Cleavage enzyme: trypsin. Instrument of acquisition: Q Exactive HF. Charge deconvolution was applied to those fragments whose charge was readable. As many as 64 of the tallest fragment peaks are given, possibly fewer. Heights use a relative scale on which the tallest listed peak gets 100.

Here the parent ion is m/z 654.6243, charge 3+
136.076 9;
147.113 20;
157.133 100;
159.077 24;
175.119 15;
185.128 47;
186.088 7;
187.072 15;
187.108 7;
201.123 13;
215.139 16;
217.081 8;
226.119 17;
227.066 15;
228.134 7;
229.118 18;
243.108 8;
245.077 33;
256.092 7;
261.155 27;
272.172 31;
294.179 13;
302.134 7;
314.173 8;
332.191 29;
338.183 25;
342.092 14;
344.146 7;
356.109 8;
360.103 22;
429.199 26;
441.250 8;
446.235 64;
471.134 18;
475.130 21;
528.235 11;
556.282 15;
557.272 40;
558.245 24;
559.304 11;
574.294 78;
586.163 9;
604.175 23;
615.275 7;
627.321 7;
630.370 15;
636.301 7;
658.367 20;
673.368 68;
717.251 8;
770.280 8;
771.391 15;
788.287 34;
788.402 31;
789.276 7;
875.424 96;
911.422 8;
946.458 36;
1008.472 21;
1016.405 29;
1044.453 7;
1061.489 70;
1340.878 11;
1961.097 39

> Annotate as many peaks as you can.
m/z 147.113: y1
m/z 157.133: a2
m/z 159.077: internal AS
m/z 185.128: b2
m/z 186.088: internal NA
m/z 187.072: internal DA
m/z 201.123: internal DI-CO
m/z 217.081: internal ED-CO
m/z 227.066: internal ED-H2O
m/z 228.134: internal VQ
m/z 229.118: internal DI
m/z 243.108: internal QN
m/z 245.077: internal ED
m/z 261.155: y2
m/z 302.134: internal SDV
m/z 314.173: b3
m/z 332.191: y3
m/z 342.092: internal DED-H2O
m/z 344.146: internal DDI
m/z 360.103: internal DED
m/z 429.199: b4
m/z 446.235: y4
m/z 475.130: internal DEDD
m/z 557.272: y5-NH3
m/z 558.245: b5
m/z 574.294: y5
m/z 636.301: y12-H2O++
m/z 673.368: y6
m/z 770.280: b7-H2O
m/z 788.287: b7
m/z 788.402: y7
m/z 875.424: y8
m/z 946.458: y9
m/z 1016.405: b9
m/z 1044.453: y10-NH3
m/z 1061.489: y10

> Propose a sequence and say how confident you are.
1. ALEDEDDIDASDVQNANK (0.99)

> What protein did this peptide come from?
Mitochondrial acidic protein MAM33 (BJF96_g5772, A0A2J8C1J4), residues 141 to 158.

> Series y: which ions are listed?
y1, y2, y3, y4, y5, y6, y7, y8, y9 and y10.

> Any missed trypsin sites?
No site was missed.